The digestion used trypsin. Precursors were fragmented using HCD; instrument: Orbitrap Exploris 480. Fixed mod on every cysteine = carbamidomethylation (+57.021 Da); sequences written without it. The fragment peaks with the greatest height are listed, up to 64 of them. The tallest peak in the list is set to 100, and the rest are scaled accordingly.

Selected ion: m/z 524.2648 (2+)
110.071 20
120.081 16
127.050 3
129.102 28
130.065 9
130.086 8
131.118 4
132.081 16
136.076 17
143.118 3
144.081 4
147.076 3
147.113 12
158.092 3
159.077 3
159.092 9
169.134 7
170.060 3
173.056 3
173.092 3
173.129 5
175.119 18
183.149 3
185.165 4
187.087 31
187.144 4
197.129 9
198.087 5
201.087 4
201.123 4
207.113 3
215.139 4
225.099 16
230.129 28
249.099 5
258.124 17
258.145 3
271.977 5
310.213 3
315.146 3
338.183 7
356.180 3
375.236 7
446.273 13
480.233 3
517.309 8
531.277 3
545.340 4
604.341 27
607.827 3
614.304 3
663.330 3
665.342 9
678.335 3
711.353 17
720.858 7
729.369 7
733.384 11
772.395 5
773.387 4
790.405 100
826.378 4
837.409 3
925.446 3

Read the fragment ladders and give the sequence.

A neutral mass of 1046.515 Da follows from the precursor at m/z 524.2648 with charge 2+.

The y series goes from the C-terminus, and its starting value is water plus a proton (19.018):
y1 175.119: +156.101 = R
y3 375.236: +200.117 = possibly L/I + S, or T + V (order not shown)
y4 446.273: +71.037 = A
y5 517.309: +71.036 = A
y6 604.341: +87.032 = S
y7 733.384: +129.043 = E
y8 790.405: +57.021 = G
From the final y ion to the full peptide (MH+): 257.12 = possibly A + W, or E + Q (order not shown)

Starting from a proton (1.007), the b series reads from the N-terminus:
b2 258.124: +257.117 = possibly A + W, or E + Q (order not shown)
b3 315.146: +57.022 = G

Sequence with mass gaps: {257.117}GESAA{200.117}R.

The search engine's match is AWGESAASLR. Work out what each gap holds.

The gap of 257.117 is AW, calculated 257.116.
The gap of 200.117 is SL, calculated 200.116.
Its calculated mass is 1046.515 Da, and the precursor gives 1046.515.

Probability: 99%
Assignments:
y1-17 158.092
int SA 159.077
imm W 159.092
int SL-28 173.129
y1 175.119
int SL 201.123
a2 230.129
b2 258.124
b3 315.146
y3 375.236
y4 446.273
y9-17^2 480.233
y5 517.309
y6 604.341
y7 733.384
y8-18 772.395
y8-17 773.387
y8 790.405